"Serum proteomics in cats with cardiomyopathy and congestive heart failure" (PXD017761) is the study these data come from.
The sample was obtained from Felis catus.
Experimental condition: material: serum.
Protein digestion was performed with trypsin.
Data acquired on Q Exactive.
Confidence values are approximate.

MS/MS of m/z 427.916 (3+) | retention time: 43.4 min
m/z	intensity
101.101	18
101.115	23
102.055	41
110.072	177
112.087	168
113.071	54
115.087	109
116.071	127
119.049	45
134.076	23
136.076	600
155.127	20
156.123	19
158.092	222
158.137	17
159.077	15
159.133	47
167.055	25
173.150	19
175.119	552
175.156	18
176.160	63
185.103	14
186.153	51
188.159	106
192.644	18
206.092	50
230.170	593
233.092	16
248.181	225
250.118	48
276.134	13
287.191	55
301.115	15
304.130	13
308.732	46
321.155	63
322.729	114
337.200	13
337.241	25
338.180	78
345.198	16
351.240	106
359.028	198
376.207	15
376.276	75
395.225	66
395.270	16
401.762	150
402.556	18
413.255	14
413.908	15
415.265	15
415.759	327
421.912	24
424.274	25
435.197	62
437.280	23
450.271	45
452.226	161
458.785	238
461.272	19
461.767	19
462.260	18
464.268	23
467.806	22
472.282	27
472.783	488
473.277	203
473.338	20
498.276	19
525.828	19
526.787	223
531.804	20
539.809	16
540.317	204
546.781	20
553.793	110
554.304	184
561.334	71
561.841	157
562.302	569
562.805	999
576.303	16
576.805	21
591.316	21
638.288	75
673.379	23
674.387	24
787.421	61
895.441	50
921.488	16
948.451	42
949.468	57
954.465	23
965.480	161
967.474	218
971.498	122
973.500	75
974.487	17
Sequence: [+229.1629]-GK[+229.1629]GENYR
Confidence: 0.99
Formula: C50[13C]8H94N14[15N]2O16
Calculated mass: 1280.7243 Da
Bond coverage: 6 of 6
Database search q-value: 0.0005
Protein: Plasminogen (PLG, A0ABI7ZLQ3)
Position in protein: 278-284
Species: Felis catus
Residues whose order the peaks leave open: none
Annotation: 102.055 is imm E | 112.087 is imm R-NH3 | 136.076 is imm Y | 158.092 is y1-NH3 | 175.119 is y1 | 230.170 is whole tag | 287.191 is b1 | 301.115 is internal GEN | 321.155 is y2-NH3 | 322.729 is b2++ | 338.180 is y2 | 351.240 is b3++ | 415.759 is b4++ | 421.912 is p-H2O+++ | 435.197 is y3-NH3 | 452.226 is y3 | 464.268 is b5-NH3++ | 472.783 is b5++ | 498.276 is y6++ | 554.304 is b6++ | 638.288 is y5